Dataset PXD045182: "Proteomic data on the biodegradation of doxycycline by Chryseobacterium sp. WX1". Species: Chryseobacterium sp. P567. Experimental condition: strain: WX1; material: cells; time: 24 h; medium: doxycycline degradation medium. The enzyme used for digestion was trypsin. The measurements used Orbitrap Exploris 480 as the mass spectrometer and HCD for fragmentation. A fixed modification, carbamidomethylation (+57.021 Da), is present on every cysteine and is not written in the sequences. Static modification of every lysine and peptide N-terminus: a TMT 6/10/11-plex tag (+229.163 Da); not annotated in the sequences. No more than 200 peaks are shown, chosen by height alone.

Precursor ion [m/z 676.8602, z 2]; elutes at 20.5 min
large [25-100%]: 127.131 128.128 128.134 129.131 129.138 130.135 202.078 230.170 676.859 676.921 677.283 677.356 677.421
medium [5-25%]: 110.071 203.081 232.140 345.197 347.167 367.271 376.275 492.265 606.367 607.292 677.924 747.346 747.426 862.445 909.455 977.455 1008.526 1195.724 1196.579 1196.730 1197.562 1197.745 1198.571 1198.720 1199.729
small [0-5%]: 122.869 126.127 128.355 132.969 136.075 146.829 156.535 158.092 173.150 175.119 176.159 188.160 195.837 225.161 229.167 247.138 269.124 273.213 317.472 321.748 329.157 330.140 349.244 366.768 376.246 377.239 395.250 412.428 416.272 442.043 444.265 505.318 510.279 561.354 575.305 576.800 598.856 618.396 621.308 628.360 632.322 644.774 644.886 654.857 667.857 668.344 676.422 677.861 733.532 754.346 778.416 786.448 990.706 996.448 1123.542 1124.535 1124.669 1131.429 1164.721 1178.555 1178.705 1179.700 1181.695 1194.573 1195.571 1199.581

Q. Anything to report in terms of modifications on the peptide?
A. No modification to report.

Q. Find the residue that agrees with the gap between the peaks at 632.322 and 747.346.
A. Delta = 115.024; match: aspartate (D) (residue mass 115.027).

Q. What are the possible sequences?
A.
#1 DVMGDTEK | almost certain

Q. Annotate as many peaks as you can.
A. 376.275 is y1; 505.318 is y2; 606.367 is y3; 778.416 is y5; 909.455 is y6; 1008.526 is y7; 345.197 is b1; 444.265 is b2; 575.305 is b3; 632.322 is b4; 747.346 is b5; 977.455 is b7; 416.272 is a2; 667.857 is precursor-H2O++; 668.344 is precursor-NH3++; 676.859 is precursor++; 230.170 is intact tag; 126.127 is reporter; 127.131 is reporter; 128.128 is reporter; 128.134 is reporter; 129.131 is reporter; 129.138 is reporter; 130.135 is reporter; 677.356 is precursor++ iso1; 677.861 is precursor++ iso2

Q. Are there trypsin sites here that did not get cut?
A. Zero missed sites.